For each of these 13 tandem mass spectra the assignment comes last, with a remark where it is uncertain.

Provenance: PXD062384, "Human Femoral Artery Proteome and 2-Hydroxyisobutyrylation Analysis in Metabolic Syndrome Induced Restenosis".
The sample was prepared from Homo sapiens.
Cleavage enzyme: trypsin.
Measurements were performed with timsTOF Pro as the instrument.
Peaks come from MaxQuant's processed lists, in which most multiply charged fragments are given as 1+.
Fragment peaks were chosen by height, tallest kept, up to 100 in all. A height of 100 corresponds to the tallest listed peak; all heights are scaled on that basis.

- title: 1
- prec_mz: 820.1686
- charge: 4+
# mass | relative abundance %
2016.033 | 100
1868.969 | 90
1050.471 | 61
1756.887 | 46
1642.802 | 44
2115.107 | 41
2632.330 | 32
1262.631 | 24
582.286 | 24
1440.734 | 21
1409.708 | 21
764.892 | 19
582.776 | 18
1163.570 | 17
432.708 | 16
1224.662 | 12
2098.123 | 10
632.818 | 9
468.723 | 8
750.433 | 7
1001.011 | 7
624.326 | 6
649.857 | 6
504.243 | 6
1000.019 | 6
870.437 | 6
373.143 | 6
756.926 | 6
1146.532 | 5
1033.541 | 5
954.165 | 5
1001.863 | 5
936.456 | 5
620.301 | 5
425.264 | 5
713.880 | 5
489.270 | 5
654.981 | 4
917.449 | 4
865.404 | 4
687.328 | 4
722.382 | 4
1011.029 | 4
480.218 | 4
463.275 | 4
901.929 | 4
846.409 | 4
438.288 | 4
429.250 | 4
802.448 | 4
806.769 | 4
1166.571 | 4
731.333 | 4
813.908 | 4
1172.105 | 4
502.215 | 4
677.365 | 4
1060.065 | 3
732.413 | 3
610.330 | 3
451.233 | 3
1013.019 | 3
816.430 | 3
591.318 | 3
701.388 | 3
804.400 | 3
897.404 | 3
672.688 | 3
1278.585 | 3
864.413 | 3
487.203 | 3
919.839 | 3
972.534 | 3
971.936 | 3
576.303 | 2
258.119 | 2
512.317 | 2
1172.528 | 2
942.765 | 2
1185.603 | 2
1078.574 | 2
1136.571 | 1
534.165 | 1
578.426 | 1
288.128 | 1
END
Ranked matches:
1. PPPAVESDAADIVFLIDSSEGVRPDGFAHIR - 90%
PTMs: none; Calculated monoisotopic mass: 3276.6415 Da; Matched intensity: 54%; Cleavages seen: 12 of 30; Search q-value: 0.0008; Measured neutral mass: 3276.645 Da; Order not shown by the fragments: P1-E6, S7-A9, D17-S18, G21-A28, H29-R31
Fragment matches:
* 425.264 = y3
* 1224.662 = y11
* 677.365 = y12++
* 1440.734 = y13
* 1642.802 = y15
* 1868.969 = y17
* 2016.033 = y18
* 672.688 = y18+++
* 2115.107 = y19
* 1172.105 = y21++
* 591.318 = b6
* 864.413 = b9
* 1050.471 = b11
* 1163.570 = b12
* 1262.631 = b13
* 1409.708 = b14
* 1000.019 = y18-NH3++
* 846.409 = b9-H2O
* 917.449 = b10-H2O
* 489.270 = int. FLID

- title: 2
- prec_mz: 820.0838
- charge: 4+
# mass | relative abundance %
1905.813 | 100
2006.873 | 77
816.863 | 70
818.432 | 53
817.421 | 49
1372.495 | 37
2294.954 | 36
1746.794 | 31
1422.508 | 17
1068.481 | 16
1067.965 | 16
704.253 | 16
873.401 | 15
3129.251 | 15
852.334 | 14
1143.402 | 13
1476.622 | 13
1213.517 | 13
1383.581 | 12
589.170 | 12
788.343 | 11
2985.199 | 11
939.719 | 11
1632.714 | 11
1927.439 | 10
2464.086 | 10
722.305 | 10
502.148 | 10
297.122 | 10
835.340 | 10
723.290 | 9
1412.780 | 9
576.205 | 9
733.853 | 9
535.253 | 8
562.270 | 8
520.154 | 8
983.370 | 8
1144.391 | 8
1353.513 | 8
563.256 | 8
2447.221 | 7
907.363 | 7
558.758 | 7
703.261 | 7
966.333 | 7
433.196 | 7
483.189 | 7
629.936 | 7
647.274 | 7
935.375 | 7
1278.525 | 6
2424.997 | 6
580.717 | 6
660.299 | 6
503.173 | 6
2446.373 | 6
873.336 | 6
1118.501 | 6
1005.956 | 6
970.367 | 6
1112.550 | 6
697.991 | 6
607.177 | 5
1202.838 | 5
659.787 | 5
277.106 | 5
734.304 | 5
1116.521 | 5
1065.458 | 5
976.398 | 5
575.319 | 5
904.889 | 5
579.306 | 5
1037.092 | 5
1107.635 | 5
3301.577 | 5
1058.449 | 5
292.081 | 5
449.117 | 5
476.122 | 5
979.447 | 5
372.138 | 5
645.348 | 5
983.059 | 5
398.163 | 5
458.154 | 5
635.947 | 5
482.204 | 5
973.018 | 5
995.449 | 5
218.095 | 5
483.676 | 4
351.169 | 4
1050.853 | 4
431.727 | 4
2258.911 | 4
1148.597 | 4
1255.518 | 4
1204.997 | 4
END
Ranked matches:
1. FQ[+0.9840]GQTC[+57.0215]EMC[+57.0215]QTC[+57.0215]LGVC[+57.0215]AEHKEC[+57.0215]VQC[+57.0215]R - 60%
2. FQGQ[+0.9840]TC[+57.0215]EMC[+57.0215]QTC[+57.0215]LGVC[+57.0215]AEHKEC[+57.0215]VQC[+57.0215]R - 35%
The doubt is over which residue is modified.
Measured neutral mass: 3276.306 Da
Fragment matches (top candidate):
* 562.270 = y4
* 722.305 = y5
* 979.447 = y7
* 1116.521 = y8
* 558.758 = y8++
* 1476.622 = y11
* 788.343 = y12++
* 1632.714 = y13
* 816.863 = y13++
* 873.401 = y14++
* 1905.813 = y15
* 635.947 = y15+++
* 2006.873 = y16
* 1067.965 = y17++
* 2294.954 = y18
* 1213.517 = y19++
* 563.256 = b5
* 723.290 = b6
* 852.334 = b7
* 983.370 = b8
* 1143.402 = b9
* 1372.495 = b11
* 1278.525 = b21++
* 966.333 = b8-NH3
* 1204.997 = b20-H2O++
* 535.253 = a5
* 292.081 = int. MC[+57.0215]

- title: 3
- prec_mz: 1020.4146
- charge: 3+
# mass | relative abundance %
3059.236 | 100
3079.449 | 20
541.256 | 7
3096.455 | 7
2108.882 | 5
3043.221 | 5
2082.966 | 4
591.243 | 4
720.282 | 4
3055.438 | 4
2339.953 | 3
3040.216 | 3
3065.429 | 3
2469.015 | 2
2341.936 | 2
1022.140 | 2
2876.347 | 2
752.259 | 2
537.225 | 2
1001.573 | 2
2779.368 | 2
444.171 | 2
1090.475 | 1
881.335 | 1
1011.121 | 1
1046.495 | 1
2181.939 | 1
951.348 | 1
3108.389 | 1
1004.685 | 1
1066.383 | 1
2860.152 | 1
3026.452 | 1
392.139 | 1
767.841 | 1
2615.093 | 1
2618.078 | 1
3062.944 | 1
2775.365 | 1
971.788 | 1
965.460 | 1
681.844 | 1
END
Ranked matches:
1. AQDEFEC[+57.0215]AN[+0.9840]GEC[+57.0215]INFSLTC[+57.0215]DGVPHC[+57.0215]K - 90%
PTMs: carbamidomethylation on C7, deamidation on N9, carbamidomethylation on C12, carbamidomethylation on C19 and carbamidomethylation on C25; Calculated monoisotopic mass: 3058.2201 Da; Matched intensity: 65%; Cleavages seen: 10 of 25; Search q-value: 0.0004; Measured neutral mass: 3058.222 Da; Order not shown by the fragments: A1-Q2, D3-E4, G10-I13, N14-L17, T18-V22, P23-K26
Fragment matches:
* 541.256 = y4
* 537.225 = y9++
* 767.841 = y13++
* 2108.882 = y18
* 1090.475 = y19++
* 2339.953 = y20
* 2469.015 = y21
* 2860.152 = y24
* 444.171 = b4
* 591.243 = b5
* 720.282 = b6
* 951.348 = b8
* 1066.383 = b9
* 3059.236 = p

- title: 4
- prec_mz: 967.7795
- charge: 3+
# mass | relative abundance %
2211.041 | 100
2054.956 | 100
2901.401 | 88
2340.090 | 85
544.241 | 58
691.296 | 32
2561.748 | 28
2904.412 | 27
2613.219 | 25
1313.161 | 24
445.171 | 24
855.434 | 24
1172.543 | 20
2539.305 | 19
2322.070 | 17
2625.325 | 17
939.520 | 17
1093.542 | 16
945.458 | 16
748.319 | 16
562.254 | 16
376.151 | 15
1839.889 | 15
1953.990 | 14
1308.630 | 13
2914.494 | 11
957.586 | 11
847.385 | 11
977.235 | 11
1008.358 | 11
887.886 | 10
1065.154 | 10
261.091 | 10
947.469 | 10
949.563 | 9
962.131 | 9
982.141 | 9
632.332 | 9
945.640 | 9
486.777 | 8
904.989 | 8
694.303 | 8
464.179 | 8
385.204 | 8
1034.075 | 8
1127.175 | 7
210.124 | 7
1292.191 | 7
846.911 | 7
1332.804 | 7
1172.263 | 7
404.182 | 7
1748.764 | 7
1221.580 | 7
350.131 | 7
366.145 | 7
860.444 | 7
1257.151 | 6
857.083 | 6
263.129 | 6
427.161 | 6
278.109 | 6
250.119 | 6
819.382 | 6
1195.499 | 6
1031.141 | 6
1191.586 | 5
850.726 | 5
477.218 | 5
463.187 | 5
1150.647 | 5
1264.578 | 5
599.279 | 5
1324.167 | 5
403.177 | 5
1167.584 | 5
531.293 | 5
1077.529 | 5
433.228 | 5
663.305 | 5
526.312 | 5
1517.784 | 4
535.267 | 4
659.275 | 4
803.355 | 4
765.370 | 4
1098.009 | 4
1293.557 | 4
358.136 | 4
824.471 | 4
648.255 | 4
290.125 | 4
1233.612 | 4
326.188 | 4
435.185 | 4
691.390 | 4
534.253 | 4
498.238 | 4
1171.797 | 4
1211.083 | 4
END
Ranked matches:
1. [+26.0157]-DFSSVEGVSMEPGTFNVFPC[+57.0215]YQLHK - 40%
2. something unlisted - 60%
Measured neutral mass: 2900.317 Da
Fragment matches:
* 945.458 = y7
* 2054.956 = y17
* 1077.529 = y18++
* 2211.041 = y19
* 2340.090 = y20
* 2613.219 = y23
* 376.151 = b3
* 463.187 = b4
* 562.254 = b5
* 691.296 = b6
* 748.319 = b7
* 847.385 = b8
* 2322.070 = y20-H2O
* 1211.083 = y21-H2O++
* 358.136 = b3-H2O
* 445.171 = b4-H2O
* 544.241 = b5-H2O
* 663.305 = a6
* 261.091 = int. ME

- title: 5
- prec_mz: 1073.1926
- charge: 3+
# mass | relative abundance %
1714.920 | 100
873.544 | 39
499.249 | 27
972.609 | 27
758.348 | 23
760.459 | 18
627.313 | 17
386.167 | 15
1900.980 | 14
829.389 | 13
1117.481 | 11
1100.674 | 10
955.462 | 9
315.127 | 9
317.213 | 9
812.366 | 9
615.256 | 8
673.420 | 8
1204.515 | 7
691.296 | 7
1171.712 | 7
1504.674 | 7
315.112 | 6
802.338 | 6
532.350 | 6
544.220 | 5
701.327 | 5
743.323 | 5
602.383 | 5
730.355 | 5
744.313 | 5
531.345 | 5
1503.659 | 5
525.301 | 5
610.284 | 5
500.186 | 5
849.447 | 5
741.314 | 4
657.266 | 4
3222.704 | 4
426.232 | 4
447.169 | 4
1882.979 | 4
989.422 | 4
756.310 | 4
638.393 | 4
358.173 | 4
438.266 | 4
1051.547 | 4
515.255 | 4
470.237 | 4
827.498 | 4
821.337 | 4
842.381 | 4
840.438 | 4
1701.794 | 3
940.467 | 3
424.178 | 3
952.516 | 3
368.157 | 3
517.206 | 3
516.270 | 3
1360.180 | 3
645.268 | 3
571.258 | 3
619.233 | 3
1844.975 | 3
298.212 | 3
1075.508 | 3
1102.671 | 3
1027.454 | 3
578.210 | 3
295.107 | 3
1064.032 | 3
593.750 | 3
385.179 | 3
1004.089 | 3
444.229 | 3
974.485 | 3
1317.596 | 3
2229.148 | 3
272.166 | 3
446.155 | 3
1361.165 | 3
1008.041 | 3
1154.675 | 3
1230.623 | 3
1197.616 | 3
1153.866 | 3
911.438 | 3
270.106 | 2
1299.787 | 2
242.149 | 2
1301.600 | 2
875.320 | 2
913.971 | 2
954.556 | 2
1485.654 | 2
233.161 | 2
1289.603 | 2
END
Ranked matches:
1. AN[+0.9840]QAIQMAC[+57.0215]QSLGEPGC[+57.0215]TQAQVLSAATIVAK - 75%
2. ANQ[+0.9840]AIQMAC[+57.0215]QSLGEPGC[+57.0215]TQAQVLSAATIVAK - 20%
The doubt is over which residue is modified.
Measured neutral mass: 3216.556 Da
Fragment matches (top candidate):
* 317.213 = y3
* 531.345 = y5
* 602.383 = y6
* 673.420 = y7
* 760.459 = y8
* 873.544 = y9
* 972.609 = y10
* 1100.674 = y11
* 1171.712 = y12
* 1299.787 = y13
* 1714.920 = y17
* 1900.980 = y19
* 2229.148 = y22
* 1230.623 = y24++
* 1360.180 = y26++
* 315.127 = b3
* 386.167 = b4
* 499.249 = b5
* 627.313 = b6
* 758.348 = b7
* 829.389 = b8
* 989.422 = b9
* 1117.481 = b10
* 1204.515 = b11
* 1317.596 = b12
* 1503.659 = b14
* 1154.675 = y12-NH3
* 849.447 = y17-NH3++
* 913.971 = y18-NH3++
* 1882.979 = y19-H2O
* 368.157 = b4-H2O
* 610.284 = b6-NH3
* 741.314 = b7-NH3
* 812.366 = b8-NH3
* 1485.654 = b14-H2O
* 358.173 = a4
* 730.355 = a7
* 1289.603 = a12
* 242.149 = int. IQ
* 315.112 = int. PGC[+57.0215]
* 444.229 = int. AIQM
* 447.169 = int. AC[+57.0215]QS
* 544.220 = int. PGC[+57.0215]TQ
* 615.256 = int. PGC[+57.0215]TQA
* 1504.674 = b14 13C

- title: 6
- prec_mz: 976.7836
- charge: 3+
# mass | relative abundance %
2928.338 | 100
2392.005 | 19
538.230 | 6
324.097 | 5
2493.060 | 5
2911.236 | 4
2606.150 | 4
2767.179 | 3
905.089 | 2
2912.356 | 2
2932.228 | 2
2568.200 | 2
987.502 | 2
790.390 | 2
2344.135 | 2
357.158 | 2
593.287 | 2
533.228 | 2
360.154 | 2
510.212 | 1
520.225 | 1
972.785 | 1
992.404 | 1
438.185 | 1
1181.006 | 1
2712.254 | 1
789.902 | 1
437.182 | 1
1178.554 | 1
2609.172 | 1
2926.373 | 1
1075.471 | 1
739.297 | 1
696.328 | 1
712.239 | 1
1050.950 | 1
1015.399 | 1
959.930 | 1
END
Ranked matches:
1. SGASGPEN[+0.9840]FQVGSMPPAQQQITSGQMHR - 35%
2. SGASGPENFQ[+0.9840]VGSMPPAQQQITSGQMHR - 10%
3. something unlisted - 55%
The doubt is over which residue is modified.
Measured neutral mass: 2927.329 Da
Fragment matches (top candidate):
* 593.287 = y10++
* 789.902 = y14++
* 905.089 = y25+++
* 360.154 = b5
* 1075.471 = b11
* 2609.172 = y24-NH3
* 2928.338 = p

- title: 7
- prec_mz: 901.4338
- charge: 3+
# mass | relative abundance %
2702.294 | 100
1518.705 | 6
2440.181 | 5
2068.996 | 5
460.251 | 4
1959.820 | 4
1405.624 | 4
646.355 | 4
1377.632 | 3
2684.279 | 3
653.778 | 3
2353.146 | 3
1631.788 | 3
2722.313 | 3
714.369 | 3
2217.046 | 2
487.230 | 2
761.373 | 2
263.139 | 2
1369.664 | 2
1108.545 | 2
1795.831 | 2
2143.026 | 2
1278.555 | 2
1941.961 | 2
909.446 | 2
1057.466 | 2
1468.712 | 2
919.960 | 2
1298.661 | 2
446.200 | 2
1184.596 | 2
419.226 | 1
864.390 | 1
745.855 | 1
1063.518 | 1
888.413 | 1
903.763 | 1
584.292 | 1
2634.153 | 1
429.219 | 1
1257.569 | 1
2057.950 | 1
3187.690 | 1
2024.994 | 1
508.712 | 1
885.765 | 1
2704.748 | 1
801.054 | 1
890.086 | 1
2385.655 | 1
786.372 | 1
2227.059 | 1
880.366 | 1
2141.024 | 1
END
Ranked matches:
1. YVSHFETEGPHVLLYFDSVPTSR plus a sodium ion in place of a proton (+21.982 Da), site not determined - 90%
Measured neutral mass: 2701.280 Da
Fragment matches:
* 460.251 = y4
* 646.355 = y6
* 761.373 = y7
* 1184.596 = y10
* 919.960 = y16++
* 2068.996 = y18
* 1108.545 = y19++
* 2353.146 = y20
* 2440.181 = y21
* 263.139 = b2
* 487.230 = b4
* 864.390 = b7
* 653.778 = b11++
* 1405.624 = b12
* 1518.705 = b13
* 1631.788 = b14
* 584.292 = y10-NH3++
* 1377.632 = a12
* 2702.294 = p

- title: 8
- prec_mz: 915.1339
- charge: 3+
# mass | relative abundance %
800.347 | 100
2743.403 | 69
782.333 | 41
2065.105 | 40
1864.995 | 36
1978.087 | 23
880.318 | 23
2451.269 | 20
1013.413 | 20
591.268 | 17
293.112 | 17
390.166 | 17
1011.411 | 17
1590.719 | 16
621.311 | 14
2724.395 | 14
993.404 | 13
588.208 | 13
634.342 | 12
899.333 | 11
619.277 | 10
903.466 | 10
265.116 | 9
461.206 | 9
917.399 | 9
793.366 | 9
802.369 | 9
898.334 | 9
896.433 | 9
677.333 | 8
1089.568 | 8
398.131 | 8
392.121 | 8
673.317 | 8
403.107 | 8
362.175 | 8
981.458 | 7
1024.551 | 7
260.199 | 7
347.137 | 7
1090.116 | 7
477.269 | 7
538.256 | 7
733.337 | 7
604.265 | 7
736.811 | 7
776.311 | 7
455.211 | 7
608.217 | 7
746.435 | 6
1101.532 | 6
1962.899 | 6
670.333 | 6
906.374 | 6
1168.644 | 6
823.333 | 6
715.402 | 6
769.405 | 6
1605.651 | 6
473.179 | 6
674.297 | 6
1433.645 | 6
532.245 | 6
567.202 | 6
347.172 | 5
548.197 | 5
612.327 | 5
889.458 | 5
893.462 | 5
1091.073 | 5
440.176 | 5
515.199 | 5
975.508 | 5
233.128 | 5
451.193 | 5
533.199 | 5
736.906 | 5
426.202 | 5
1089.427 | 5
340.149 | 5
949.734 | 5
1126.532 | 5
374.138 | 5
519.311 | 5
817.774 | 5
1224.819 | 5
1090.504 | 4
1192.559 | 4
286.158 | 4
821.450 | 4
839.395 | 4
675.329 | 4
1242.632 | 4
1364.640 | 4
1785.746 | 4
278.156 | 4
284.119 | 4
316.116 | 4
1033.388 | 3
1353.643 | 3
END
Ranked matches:
1. YEDGTLSLTSTSDLQSGIIKN[+0.9840]TASLK - 55%
2. something unlisted - 45%
Measured neutral mass: 2742.380 Da
Fragment matches:
* 260.199 = y2
* 519.311 = y5
* 634.342 = y6
* 1864.995 = y18
* 1978.087 = y19
* 2065.105 = y20
* 1168.644 = y23++
* 2451.269 = y24
* 293.112 = b2
* 1024.551 = y20-NH3++
* 548.197 = b5-H2O
* 265.116 = a2
* 2743.403 = p

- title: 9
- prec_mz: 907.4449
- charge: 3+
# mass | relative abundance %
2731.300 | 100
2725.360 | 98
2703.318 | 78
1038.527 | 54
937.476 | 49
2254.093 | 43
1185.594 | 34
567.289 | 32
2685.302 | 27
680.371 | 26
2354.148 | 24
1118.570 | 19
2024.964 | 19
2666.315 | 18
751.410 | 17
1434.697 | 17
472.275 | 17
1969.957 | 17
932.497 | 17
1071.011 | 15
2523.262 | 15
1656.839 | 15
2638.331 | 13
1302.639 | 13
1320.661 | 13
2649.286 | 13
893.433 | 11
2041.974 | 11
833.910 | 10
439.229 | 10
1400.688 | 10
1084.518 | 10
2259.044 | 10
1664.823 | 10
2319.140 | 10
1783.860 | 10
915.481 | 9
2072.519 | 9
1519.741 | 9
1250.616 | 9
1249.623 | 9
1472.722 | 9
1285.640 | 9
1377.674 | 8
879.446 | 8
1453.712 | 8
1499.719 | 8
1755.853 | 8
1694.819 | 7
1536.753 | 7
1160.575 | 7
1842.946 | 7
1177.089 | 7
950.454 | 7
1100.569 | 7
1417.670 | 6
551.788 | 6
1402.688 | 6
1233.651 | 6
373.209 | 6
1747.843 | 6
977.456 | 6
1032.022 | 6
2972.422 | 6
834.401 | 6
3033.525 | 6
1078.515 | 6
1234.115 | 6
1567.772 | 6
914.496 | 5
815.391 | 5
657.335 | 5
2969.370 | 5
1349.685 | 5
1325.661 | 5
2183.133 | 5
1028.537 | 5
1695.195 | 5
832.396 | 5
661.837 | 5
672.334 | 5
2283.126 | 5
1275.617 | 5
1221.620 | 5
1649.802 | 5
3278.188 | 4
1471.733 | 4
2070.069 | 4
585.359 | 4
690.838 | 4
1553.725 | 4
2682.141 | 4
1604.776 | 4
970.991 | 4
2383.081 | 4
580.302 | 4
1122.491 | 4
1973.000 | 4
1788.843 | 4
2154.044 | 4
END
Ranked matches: none found
Measured neutral mass: 2719.313 Da

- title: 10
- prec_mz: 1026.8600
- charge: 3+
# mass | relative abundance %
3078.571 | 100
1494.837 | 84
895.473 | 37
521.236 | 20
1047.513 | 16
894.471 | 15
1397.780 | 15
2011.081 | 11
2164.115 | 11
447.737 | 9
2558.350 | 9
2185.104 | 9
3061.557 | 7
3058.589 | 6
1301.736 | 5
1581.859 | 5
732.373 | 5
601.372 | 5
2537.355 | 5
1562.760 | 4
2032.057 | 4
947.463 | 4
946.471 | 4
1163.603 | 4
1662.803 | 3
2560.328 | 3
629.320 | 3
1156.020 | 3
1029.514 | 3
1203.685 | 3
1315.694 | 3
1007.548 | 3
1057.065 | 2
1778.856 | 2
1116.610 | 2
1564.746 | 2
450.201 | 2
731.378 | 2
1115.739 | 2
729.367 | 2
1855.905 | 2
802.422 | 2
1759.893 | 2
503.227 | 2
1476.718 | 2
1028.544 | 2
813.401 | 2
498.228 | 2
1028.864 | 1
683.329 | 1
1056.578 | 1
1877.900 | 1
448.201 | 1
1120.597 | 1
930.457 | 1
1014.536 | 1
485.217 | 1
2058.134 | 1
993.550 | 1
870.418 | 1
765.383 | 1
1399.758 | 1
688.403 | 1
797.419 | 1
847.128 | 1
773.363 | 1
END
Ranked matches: not identified
Measured neutral mass: 3077.558 Da

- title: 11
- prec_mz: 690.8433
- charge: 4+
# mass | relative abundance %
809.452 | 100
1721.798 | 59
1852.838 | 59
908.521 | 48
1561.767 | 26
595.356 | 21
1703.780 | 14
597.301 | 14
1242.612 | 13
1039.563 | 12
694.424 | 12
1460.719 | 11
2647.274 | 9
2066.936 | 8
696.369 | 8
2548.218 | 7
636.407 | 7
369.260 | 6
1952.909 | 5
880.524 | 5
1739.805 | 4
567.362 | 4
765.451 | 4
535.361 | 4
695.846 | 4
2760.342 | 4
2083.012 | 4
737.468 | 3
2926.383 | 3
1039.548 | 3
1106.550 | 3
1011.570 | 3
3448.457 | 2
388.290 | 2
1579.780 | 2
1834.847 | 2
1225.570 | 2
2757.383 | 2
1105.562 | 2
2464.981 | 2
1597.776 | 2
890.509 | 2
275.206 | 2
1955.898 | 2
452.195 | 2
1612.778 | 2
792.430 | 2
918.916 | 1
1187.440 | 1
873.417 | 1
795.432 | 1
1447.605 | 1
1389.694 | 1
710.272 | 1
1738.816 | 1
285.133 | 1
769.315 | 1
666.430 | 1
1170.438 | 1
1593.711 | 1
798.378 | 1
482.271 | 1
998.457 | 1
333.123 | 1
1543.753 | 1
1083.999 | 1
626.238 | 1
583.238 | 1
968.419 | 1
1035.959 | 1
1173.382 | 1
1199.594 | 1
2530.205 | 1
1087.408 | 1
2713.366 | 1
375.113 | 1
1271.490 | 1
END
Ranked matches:
1. LVRPEVDVMC[+57.0215]TAFHD[-18.0106]NEETFLKK - 60%
2. LVRPEVDVMC[+57.0215]TAFHDNE[-18.0106]ETFLKK - 25%
3. something unlisted - 15%
The doubt is over which residue is modified.
Measured neutral mass: 2759.344 Da
Fragment matches (top candidate):
* 275.206 = y2
* 388.290 = y3
* 535.361 = y4
* 636.407 = y5
* 765.451 = y6
* 1105.562 = y9
* 1242.612 = y10
* 1460.719 = y12
* 1561.767 = y13
* 1721.798 = y14
* 1852.838 = y15
* 2066.936 = y17
* 2548.218 = y21
* 2647.274 = y22
* 369.260 = b3
* 595.356 = b5
* 694.424 = b6
* 809.452 = b7
* 908.521 = b8
* 1039.563 = b9
* 1199.594 = b10
* 998.457 = b17++
* 1543.753 = y13-H2O
* 1703.780 = y14-H2O
* 2530.205 = y21-H2O
* 792.430 = b7-NH3
* 890.509 = b8-H2O
* 567.362 = a5
* 666.430 = a6
* 880.524 = a8
* 1011.570 = a9
* 2760.342 = p
* 285.133 = int. FH
* 333.123 = int. C[+57.0215]TA
* 482.271 = int. VRPE

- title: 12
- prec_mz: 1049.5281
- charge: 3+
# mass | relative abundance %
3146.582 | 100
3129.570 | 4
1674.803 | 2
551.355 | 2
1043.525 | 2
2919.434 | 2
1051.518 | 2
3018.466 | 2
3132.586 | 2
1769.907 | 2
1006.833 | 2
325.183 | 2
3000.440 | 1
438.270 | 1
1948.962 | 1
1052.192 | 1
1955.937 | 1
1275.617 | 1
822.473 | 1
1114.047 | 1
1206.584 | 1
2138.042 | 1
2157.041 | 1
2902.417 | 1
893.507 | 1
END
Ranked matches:
1. KVADALTNAVAHVDDMPNALSALSDLHAHK and a sodium ion in place of a proton (+21.982 Da), position not fixed by the fragments - 40%
2. something unlisted - 60%
Measured neutral mass: 3145.562 Da
Fragment matches:
* 1955.937 = y18
* 2919.434 = y28
* 3018.466 = y29
* 1006.833 = y29+++
* 3000.440 = b29
* 2902.417 = y28-NH3
* 1043.525 = p-H2O+++
* 3146.582 = p

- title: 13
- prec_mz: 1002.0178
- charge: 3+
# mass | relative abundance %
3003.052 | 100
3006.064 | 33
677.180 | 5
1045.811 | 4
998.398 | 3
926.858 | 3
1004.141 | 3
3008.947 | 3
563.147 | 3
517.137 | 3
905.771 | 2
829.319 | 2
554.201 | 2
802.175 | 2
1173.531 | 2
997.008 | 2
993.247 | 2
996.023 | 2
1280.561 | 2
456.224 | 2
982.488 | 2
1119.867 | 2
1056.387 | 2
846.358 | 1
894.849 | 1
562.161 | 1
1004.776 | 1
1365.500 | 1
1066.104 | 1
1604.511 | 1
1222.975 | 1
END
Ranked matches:
1. C[+57.0215]NGDN[+0.9840]DC[+57.0215]GDFSDEDDC[+57.0215]ESEPRPPC[+57.0215]R - 35%
2. C[+57.0215]N[+0.9840]GDNDC[+57.0215]GDFSDEDDC[+57.0215]ESEPRPPC[+57.0215]R - 25%
3. something unlisted - 40%
The doubt is over which residue is modified.
Measured neutral mass: 3003.032 Da
Fragment matches (top candidate):
* 456.224 = y7++
* 998.398 = y16++
* 1365.500 = y23++
* 562.161 = b5
* 677.180 = b6
* 996.023 = p-H2O+++